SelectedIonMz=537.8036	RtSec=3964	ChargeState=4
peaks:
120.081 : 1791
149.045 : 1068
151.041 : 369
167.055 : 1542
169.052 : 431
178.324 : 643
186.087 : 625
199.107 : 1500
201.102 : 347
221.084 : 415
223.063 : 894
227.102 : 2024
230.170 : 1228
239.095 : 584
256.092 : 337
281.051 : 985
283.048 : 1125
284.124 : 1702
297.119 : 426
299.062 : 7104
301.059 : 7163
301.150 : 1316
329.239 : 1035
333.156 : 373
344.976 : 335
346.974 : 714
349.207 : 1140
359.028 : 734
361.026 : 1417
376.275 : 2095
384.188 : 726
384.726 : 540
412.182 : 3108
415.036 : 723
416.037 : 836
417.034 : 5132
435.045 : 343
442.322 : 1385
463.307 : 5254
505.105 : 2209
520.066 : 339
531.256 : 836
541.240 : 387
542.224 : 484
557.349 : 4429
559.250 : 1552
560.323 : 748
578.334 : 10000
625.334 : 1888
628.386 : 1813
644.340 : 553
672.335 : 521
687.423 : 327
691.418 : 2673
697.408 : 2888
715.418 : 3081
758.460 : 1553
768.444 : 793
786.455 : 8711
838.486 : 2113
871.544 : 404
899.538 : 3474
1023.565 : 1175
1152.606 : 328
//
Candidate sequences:
1. [+229.1629]-VLN[+0.9840]ASAIPEGQFIDSK[+229.1629]: 0.99
Modified residues: a TMT 6/10/11-plex tag on the N-terminus, deamidation on N3 and a TMT 6/10/11-plex tag on K16
Backbone bonds with an ion: 14 of 15
Fragment matches:
- y3, 578.334
- b6, 786.455
- y2, 463.307
- b3, 557.349
- b7, 899.538
- int PEGQ, 412.182
- b5, 715.418
- b5-H2O, 697.408
- y4, 691.418
- y5, 838.486
- y1, 376.275
- int PE, 227.102
- y9^2+, 625.334
- b4, 628.386
- Imm-F, 120.081
- int PEG, 284.124
- a6, 758.460
- int PEGQF, 559.250
- int PE-CO, 199.107
- b2, 442.322
- intact tag, 230.170
- y7, 1023.565
- b1, 329.239
- b6-H2O, 768.444
- y3-H2O, 560.323
- int GQ, 186.087
- int PEGQFI, 672.335
- a7, 871.544
- int GQF, 333.156
- y8, 1152.606
- a5, 687.423

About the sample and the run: Source organism: Mus musculus. Digestion protease: trypsin. The instrument used was Orbitrap Fusion Lumos.